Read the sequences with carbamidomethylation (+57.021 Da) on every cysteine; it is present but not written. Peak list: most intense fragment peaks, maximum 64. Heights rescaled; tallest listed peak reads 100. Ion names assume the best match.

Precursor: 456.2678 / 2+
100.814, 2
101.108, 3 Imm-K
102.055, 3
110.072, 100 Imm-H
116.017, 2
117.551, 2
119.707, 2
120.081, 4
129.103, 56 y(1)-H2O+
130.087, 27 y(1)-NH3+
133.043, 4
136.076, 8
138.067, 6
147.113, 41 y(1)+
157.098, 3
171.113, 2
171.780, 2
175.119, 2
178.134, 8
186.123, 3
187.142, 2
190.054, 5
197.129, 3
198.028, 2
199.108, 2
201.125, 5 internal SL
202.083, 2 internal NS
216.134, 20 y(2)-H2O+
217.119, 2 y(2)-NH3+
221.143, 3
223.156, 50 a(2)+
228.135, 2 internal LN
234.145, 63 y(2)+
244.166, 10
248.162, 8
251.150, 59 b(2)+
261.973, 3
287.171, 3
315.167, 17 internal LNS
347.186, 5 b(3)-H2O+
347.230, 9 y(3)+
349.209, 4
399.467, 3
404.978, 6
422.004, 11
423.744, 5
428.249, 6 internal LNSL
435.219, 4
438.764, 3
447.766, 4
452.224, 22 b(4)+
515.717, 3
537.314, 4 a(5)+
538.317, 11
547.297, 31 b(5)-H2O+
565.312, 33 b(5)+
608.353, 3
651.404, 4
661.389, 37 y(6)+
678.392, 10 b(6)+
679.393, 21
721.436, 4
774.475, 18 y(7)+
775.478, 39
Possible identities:
* HLNSLISK | 99%
PTMs: none; Chemical formula: C40H70N12O12; Calculated mass: 910.5236 Da; Mass error: -2.8 ppm; Share of listed intensity explained: 74%; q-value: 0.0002; Order not shown by the fragments: N3-S4

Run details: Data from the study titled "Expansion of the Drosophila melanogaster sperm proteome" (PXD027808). The sample comes from Drosophila melanogaster. Experimental condition: strain: w1118; material: sperm from seminal vesicles; time: 7 days old; medium: cornmeal medium. The protease used was trypsin. Recorded on Q Exactive.